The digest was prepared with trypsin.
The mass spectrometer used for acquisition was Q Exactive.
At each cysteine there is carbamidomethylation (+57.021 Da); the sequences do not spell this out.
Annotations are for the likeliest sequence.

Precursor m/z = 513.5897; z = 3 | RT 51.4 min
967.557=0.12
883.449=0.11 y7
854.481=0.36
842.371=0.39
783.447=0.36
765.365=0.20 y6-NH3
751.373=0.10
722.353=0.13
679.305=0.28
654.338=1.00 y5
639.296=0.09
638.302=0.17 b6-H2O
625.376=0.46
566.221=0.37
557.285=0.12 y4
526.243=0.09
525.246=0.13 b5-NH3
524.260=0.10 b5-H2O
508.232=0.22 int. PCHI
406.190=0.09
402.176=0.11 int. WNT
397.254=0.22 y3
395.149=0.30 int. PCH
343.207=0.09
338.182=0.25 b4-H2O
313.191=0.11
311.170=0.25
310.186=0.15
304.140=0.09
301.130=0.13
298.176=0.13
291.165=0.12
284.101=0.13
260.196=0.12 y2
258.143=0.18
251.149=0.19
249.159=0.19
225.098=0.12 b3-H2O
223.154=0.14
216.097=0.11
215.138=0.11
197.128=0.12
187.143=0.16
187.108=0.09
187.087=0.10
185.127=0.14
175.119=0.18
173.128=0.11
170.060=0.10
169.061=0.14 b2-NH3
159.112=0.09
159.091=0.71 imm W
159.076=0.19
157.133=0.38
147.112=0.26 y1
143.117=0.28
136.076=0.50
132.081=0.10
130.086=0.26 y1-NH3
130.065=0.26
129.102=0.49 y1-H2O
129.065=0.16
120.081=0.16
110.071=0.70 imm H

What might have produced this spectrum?
QGGIWNTQPCHIK - near certain